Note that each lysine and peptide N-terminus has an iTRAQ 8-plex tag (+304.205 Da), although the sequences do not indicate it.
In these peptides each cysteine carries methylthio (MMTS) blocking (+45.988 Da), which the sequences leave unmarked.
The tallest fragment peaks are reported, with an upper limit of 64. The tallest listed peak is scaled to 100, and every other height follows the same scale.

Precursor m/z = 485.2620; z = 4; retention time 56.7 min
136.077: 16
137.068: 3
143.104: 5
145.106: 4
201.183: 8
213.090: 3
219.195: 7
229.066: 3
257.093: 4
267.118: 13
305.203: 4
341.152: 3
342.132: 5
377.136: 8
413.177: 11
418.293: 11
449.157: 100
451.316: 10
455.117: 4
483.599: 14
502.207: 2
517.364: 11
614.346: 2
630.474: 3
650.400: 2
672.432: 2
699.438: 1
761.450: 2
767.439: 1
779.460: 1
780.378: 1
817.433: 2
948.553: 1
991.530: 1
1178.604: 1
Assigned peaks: 451.316 y1, 761.450 y3, 418.293 b1, 517.364 b2, 779.460 b4, 991.530 b6, 136.077 Imm-Y
Match: LVICPDEGFYK, 0.99
Mods: only the fixed ones; Molecular formula: C75[13C]14H140N18[15N]2O23S2; Precursor mass error: -3.2 ppm; Intensity explained: 20%; Bond coverage: 6 of 10; Neutral mass: 1937.019 Da

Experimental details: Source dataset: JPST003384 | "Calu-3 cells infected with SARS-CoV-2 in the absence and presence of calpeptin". The material is from Homo sapiens. Enzymatic digestion was performed using trypsin. The measurements were made on TripleTOF 5600.